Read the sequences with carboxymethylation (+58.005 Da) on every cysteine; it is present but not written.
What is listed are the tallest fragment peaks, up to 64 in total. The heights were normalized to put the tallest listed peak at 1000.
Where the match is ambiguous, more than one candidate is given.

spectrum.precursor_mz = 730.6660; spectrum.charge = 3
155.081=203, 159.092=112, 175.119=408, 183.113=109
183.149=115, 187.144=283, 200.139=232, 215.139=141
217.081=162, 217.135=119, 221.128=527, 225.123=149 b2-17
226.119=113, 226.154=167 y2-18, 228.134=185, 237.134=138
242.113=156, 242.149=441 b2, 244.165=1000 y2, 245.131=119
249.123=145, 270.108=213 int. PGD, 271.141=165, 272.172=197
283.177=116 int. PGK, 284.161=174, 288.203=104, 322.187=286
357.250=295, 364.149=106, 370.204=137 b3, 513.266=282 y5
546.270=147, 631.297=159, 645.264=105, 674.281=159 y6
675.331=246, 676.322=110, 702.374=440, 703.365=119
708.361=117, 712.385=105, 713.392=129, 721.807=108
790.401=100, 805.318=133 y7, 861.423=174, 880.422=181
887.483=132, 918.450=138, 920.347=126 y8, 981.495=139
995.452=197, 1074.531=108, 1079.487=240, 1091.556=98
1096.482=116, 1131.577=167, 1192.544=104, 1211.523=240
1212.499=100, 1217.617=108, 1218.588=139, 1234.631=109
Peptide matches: {"LQQNPGKFDELDMCPGDPK": "fairly high"}
PTMs: only the fixed ones
Monoisotopic mass: 2188.9769 Da
Mass error: -0.3 ppm
Intensity explained: 25%
Backbone bonds with an ion: 7 of 18
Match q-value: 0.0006
Protein: TBC1 domain family member 10A (TBC1D10A, F6SVD3)
Residues: 131-149
Species: Callithrix jacchus
Neutral mass: 2188.976 Da
Order taken from the database: L1-Q2, N4-L11, P15-D17, P18-K19

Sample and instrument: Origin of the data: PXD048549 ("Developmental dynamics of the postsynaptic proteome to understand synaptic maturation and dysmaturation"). The study covers Callithrix jacchus and Mus musculus. Postsynaptic density purified by differential and sucrose gradient centrifugation; reduction, carboxymethylation, desalting, trypsin digestion; nano-LC C18 250 min gradient on Q Exactive HF-X, positive mode, top-10 data-dependent acquisition, label-free quantification. Conditions of this sample: health: normal; time: adult; extract: postsynaptic density fraction. The digesting enzyme was trypsin. Instrument: Q Exactive HF-X; fragmentation: HCD.